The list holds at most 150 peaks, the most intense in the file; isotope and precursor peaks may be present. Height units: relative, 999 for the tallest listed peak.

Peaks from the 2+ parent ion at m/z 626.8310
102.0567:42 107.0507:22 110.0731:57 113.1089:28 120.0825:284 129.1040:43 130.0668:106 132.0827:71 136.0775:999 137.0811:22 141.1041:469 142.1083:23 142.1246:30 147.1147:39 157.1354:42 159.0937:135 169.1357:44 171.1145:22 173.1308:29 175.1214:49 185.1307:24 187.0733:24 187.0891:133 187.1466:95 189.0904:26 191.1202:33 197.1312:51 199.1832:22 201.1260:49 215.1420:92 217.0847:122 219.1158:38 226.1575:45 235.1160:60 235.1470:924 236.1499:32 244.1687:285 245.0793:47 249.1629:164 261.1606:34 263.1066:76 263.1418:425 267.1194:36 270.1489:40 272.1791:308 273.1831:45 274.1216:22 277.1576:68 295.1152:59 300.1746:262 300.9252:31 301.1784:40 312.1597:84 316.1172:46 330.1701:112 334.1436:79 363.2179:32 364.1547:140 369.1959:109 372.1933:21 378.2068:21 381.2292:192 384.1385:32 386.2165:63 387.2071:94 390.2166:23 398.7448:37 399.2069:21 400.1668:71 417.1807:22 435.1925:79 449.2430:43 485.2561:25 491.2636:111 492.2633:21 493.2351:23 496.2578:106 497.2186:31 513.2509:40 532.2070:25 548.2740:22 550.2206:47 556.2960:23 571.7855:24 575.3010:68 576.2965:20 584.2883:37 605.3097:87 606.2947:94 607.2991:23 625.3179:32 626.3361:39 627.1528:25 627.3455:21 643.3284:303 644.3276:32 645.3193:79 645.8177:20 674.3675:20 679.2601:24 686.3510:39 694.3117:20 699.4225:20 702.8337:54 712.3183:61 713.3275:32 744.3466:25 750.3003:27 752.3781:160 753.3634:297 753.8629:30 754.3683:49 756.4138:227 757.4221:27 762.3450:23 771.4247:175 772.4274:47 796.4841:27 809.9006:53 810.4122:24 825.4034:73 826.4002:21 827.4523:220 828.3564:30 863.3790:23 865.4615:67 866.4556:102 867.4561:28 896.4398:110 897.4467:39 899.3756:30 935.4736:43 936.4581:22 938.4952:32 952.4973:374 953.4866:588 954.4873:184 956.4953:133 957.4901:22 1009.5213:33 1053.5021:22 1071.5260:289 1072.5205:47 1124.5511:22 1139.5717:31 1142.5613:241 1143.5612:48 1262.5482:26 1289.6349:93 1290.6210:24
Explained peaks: y1 +R at 175.1214 | y3 +TN at 390.2166 | y4 +T at 491.2636 | y5 +N(deam) at 606.2947 | y6 +F at 753.3634 | y7 +L at 866.4556 | y8 +S at 953.4866 | y9 +W at 1139.5717 | b2 +LW at 300.1746 | b3 +S at 387.2071 | y8-H2O at 935.4736 | y8-NH3 at 936.4581 | b3-H2O at 369.1959 | a2 at 272.1791 | imm. F at 120.0825 | imm. W at 159.0937 | a2 iso1 at 273.1831 | b2 iso1 at 301.1784 | y4 iso1 at 492.2633 | y5 iso1 at 607.2991 | y6 iso1 at 754.3683 | y7 iso1 at 867.4561 | y8 iso1 at 954.4873
Putative IDs:
#1 LWSLFN(deam)TTNR | good, 90%
Mass error: +18.1 ppm | Intensity explained: 22% | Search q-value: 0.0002 | Measured neutral mass: 1251.647 Da

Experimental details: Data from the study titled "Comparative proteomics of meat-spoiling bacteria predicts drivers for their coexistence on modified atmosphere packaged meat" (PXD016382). Recorded for this sample: material: bacterial cells; medium: meat simulation medium; time: exponential growth phase. enzyme=trypsin. Measured on Q Exactive HF-X (HCD).